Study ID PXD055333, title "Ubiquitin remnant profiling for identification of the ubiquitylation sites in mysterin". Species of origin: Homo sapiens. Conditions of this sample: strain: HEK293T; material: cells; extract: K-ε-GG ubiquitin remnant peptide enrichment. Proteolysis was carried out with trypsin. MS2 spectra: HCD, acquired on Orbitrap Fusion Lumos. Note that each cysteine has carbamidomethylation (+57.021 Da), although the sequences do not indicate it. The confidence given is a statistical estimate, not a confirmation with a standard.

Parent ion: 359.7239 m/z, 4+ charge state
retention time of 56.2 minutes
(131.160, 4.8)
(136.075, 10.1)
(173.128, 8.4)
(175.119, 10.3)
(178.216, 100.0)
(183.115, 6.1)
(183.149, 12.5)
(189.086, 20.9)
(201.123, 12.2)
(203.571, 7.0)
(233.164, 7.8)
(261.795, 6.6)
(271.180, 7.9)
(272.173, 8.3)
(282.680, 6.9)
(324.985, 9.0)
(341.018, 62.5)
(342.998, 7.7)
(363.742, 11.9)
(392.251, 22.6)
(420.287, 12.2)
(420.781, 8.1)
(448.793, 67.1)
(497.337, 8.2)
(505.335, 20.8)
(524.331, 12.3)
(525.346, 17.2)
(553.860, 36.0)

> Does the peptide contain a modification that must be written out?
The answer is yes: a diglycine remnant of ubiquitin on K7.

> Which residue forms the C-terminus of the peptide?
Arginine, R.

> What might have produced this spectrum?
LSEPLLK(+114.04)LRPR [near certain, 99%]

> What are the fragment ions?
173.128 = a2, 175.119 = y1, 183.115 = b2-18, 201.123 = b2, 271.180 = y4(2+), 272.173 = y2, 392.251 = y5(2+), 448.793 = y6(2+), 505.335 = y7(2+), 524.331 = y4-17, 553.860 = y8(2+)